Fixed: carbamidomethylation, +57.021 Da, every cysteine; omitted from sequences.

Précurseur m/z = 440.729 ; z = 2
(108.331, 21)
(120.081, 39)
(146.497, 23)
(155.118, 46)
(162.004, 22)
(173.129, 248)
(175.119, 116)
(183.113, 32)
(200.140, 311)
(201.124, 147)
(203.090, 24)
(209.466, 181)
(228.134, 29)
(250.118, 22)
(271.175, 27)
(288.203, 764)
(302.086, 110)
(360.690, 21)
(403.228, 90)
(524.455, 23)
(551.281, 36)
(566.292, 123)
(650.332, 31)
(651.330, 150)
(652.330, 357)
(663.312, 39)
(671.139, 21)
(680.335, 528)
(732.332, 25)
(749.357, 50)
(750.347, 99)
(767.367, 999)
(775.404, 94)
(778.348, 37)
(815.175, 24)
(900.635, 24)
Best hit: ISNYDLR (99%)
Mods: none
Elemental formula: C38H61N11O13
Calculated monoisotopic mass: 879.4450 Da
Explained intensity: 66%
Precursor neutral mass: 879.443 Da
Peak identities: {"y(1)": 175.119, "y(2)": 288.203, "y(3)": 403.228, "y(4)": 566.292, "y(5)": 680.335, "y(6)": 767.367, "b(2)": 201.124, "y(2)-NH3": 271.175, "y(5)-NH3": 663.312, "y(6)-H2O": 749.357, "y(6)-NH3": 750.347, "b(2)-H2O": 183.113, "a(2)": 173.129}

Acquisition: Conditions of this sample: organism: Liquorilactobacillus hordei; strain: TMW 1.1822; material: whole culture cells; treatment: none (single culture); time: 10 hour; medium: water kefir medium. The peptides come from proteins digested with trypsin. These are HCD spectra acquired on Q Exactive HF.